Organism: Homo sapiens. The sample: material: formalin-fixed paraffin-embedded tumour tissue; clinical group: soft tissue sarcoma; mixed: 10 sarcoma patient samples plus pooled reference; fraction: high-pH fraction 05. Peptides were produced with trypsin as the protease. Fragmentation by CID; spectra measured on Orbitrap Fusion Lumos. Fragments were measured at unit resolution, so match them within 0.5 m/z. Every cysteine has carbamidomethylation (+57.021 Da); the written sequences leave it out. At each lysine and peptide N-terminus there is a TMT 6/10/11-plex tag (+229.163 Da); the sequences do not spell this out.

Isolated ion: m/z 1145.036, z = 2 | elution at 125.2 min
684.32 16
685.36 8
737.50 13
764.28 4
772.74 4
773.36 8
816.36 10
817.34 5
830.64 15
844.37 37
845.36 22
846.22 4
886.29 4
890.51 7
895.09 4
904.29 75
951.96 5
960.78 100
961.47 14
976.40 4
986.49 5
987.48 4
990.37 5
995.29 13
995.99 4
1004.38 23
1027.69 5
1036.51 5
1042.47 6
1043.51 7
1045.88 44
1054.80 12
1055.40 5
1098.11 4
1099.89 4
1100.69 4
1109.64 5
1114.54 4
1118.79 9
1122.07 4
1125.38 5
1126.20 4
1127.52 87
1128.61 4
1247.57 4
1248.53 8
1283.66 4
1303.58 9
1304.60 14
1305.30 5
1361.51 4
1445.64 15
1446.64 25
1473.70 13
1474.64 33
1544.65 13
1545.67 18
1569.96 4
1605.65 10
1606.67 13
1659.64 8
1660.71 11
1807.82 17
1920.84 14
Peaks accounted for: 816.36 y7+, 986.49 y9+, 1247.57 y11+, 1445.64 y13+, 1605.65 y14+, 684.32 b4+, 844.37 b5+, 1042.47 b7+, 1303.58 b9+, 1473.70 b11+, 1544.65 b12+, 1659.64 b13+, 1125.38 b8-H2O+, 685.36 b4+ iso1, 817.34 y7+ iso1, 845.36 b5+ iso1, 987.48 y9+ iso1, 1126.20 b8-H2O+ iso1
Likeliest peptide: FGSYCPTTCGIADFLSTY, 0.90
Mods: only the fixed ones; Intensity explained: 22%; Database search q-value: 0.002; Taxon: Homo sapiens; Precursor neutral mass: 2288.057 Da; Peptide ends: one end was not made by the enzyme